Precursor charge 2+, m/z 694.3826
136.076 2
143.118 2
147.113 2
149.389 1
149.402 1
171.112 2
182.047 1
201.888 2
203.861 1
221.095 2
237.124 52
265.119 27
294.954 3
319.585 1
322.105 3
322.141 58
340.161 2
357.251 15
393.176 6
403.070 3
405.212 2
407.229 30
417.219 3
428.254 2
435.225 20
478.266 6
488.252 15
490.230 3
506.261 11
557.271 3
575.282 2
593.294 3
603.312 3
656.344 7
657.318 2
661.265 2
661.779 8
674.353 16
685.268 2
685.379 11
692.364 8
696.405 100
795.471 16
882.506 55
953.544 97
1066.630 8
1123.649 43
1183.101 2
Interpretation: TYGIASVPNQPLK
Confidence: secure
Modified residues: none
Theoretical neutral mass: 1386.7507 Da
Precursor mass error: -0.0 ppm
Explained intensity: 91%
Cleavages seen: 8 of 12
From protein: Probable ATP-dependent RNA helicase DDX20 (DDX20, Q9UHI6)
Location: 461-473
Taxon: Homo sapiens
Neutral mass: 1386.751 Da
Residues whose order the peaks leave open: T1-Y2, P8-Q10, P11-L12
Peak annotations:
147.11 y1 +K
357.25 y3 +PL
696.41 y6 +PNQ
795.47 y7 +V
882.51 y8 +S
953.54 y9 +A
1066.63 y10 +I
1123.65 y11 +G
265.12 b2 +TY
322.14 b3 +G
435.23 b4 +I
506.26 b5 +A
593.29 b6 +S
692.36 b7 +V
488.25 b5-H2O
575.28 b6-H2O
674.35 b7-H2O
237.12 a2
407.23 a4
478.27 a5
685.38 precursor-H2O++
143.12 int. GI-CO
171.11 int. GI
340.16 int. PNQ
405.21 int. YGIA
136.08 imm Y

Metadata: The sample was sourced from Homo sapiens. Precursor fragmentation: HCD.